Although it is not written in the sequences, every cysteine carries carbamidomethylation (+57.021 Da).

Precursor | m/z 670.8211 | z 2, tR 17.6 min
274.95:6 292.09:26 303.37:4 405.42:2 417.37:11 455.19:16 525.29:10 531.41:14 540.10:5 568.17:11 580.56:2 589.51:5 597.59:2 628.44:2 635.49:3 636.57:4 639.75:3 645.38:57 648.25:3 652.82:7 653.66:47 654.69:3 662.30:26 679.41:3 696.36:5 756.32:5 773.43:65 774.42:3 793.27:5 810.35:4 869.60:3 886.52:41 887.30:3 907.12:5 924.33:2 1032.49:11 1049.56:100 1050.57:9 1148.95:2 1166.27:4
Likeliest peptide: YQYLQNNNQR, 99%
Molecular formula: C57H85N19O19
Calculated mass: 1339.6269 Da
Matched intensity: 77%
Backbone bonds with an ion: 8 of 9
Organism: Anaerotignum neopropionicum
Observed mass: 1339.628 Da
Specificity: one end was not made by the enzyme
Matched peaks:
292.09  b2
303.37  y2
417.37  y3
455.19  b3
525.29  y8++
531.41  y4
568.17  b4
589.51  y9++
628.44  y5-NH3
645.38  y5
679.41  b5-NH3
696.36  b5
756.32  y6-NH3
773.43  y6
774.42  y6 isotope
793.27  b6-NH3
810.35  b6
869.60  y7-NH3
886.52  y7
924.33  b7
1032.49  y8-NH3
1049.56  y8
1050.57  y8 isotope

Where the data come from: Species in the dataset: Acetobacterium wieringae and Anaerotignum neopropionicum DSM 3847. The sample: strain: Acetobacterium wieringae strain JM + Anaerotignum neopropionicum DSM 3847; material: cell pellet; treatment: carbon monoxide with 20 mM acetate; medium: basal medium with 1 mM formate, 0.1 g/L yeast extract, 20 mM acetate, CO/N2/CO2 (50:30:20) headspace; time: day 15; extract: SDS lysate, in-gel trypsin digest; fraction: gel slice 3. Proteolysis was carried out with trypsin. Data were collected with CID fragmentation on LTQ Orbitrap. Low-resolution MS/MS; allow 0.5 m/z on fragment masses.